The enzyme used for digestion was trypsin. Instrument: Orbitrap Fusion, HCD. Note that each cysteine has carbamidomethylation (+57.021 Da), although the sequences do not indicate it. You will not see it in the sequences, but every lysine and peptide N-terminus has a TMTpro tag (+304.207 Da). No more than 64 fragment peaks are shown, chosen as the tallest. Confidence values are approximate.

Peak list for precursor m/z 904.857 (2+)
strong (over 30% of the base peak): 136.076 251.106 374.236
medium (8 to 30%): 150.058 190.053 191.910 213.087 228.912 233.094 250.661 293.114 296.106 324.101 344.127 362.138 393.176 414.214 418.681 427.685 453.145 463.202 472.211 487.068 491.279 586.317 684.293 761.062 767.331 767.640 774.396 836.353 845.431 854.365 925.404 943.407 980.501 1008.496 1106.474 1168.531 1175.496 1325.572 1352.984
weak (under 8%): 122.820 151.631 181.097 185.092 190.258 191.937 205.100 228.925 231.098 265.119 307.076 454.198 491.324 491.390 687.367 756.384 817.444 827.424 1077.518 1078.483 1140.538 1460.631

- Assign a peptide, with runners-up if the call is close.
  S(ph)PDTSAYCYETM
ID confidence: high, 99%

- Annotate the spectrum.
  136.076,Y immonium
150.058,y1
185.092,int(PD-CO)
213.087,int(PD)
231.098,int(ET)
233.094,y2-H2O
251.106,y2
265.119,int(YE-CO)
293.114,int(YE)
296.106,int(YC-CO)
324.101,int(YC)
362.138,y3-H2O
453.145,int(CYE)
472.211,b1
586.317,b3-H3PO4
684.293,b3
687.367,b4-H3PO4
767.331,b4-H2O
774.396,b5-H3PO4
845.431,b6-H3PO4
854.365,b5-H2O
925.404,b6-H2O
943.407,b6
1008.496,b7-H3PO4
1078.483,a7
1106.474,b7
1168.531,b8-H3PO4
1460.631,b10-H3PO4

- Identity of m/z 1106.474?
  The peak at m/z 1106.474 is the ion b7, which here means the first 7 residues (SPDTSAY), charge 1+.

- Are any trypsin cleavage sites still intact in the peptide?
  Count: 0.

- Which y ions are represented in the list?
  y1 and y2.

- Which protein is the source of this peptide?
  Microtubule-associated protein 1B (Map1b, P14873), residues 2030 to 2041.